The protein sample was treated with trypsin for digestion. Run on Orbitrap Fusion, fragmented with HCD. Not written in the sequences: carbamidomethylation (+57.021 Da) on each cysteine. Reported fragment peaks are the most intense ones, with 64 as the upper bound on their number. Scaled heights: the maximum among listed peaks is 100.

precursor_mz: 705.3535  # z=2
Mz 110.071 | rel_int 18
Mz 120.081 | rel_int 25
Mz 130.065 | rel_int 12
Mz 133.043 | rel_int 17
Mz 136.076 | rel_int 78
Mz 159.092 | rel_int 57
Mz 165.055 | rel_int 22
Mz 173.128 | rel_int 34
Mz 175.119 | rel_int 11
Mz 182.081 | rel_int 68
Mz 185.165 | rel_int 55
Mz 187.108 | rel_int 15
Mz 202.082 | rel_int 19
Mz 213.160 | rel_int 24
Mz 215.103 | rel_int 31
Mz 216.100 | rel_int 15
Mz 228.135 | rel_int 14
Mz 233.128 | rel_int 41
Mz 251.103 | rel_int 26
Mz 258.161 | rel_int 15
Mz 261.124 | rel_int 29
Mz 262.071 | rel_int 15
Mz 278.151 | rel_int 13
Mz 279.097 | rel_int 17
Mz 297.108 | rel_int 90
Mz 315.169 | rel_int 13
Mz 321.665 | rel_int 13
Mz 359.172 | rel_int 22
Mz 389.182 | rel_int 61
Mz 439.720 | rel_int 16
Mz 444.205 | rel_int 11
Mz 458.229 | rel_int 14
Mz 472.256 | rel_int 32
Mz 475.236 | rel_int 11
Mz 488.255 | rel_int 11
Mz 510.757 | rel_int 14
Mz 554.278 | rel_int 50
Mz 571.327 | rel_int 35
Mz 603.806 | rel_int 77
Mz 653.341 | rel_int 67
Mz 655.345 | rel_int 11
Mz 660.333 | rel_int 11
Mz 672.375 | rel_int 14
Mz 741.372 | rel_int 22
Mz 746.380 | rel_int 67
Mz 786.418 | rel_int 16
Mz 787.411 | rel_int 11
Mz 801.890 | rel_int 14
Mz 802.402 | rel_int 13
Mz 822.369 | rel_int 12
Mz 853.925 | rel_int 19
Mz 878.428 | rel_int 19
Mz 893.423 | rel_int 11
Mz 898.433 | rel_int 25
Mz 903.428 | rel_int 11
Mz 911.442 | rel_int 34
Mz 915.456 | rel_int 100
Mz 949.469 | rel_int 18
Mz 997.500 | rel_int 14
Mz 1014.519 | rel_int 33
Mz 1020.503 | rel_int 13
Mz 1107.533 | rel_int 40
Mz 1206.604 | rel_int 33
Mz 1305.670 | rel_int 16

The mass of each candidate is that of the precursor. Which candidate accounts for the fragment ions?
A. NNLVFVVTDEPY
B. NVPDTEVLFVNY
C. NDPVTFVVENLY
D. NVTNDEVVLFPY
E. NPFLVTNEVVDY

E, i.e. NPFLVTNEVVDY. Matched b and y ions stand at 1 for A, 2 for B, 1 for C, 2 for D and 9 for E.

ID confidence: near certain
Peak identities: [(182.081, "y_1"), (297.108, "y_2"), (359.172, "b_3"), (472.256, "b_4"), (571.327, "b_5"), (672.375, "b_6"), (786.418, "b_7"), (915.456, "b_8"), (1014.519, "b_9"), (279.097, "y_2-18"), (655.345, "b_6-17"), (898.433, "b_8-17"), (997.500, "b_9-17"), (315.169, "internal VTN"), (120.081, "immonium F"), (136.076, "immonium Y")]